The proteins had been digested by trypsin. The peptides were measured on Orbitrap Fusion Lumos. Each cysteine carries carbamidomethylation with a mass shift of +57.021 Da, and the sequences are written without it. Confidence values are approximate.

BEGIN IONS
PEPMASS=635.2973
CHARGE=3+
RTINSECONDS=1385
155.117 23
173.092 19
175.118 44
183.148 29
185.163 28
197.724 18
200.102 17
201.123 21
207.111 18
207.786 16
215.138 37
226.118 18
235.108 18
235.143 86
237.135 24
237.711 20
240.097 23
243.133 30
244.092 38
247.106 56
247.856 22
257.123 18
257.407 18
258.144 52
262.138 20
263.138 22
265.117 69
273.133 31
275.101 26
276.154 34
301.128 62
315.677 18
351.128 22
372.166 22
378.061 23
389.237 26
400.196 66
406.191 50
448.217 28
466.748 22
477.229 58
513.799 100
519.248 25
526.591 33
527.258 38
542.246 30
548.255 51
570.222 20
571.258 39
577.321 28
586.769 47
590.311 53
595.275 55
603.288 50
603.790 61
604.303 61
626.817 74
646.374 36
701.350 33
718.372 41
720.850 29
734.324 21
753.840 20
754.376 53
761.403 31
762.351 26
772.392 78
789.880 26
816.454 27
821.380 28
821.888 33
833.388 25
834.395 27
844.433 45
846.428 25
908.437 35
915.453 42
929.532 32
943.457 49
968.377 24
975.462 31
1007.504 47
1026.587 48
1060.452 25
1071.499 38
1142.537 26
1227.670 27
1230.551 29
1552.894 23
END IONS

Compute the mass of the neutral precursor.
The value is 1902.870 Da, the product of (m/z − 1.00728) and 3.

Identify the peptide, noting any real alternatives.
1) YVHYAQAYM[+15.9949]DKEIEK | 99%

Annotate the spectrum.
[(276.154, "y2"), (389.237, "y3"), (646.374, "y5"), (761.403, "y6"), (908.437, "y7"), (1071.499, "y8"), (1142.537, "y9"), (821.380, "y13++"), (263.138, "b2"), (400.196, "b3"), (762.351, "b6"), (833.388, "b7"), (258.144, "y2-H2O"), (844.433, "y7-CH4SO"), (1007.504, "y8-CH4SO"), (235.143, "a2"), (821.888, "y13++ 13C")]

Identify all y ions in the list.
y2, y3, y5, y6, y7, y8, y9 and y13.

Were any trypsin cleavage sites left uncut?
It contains 1, located after K11.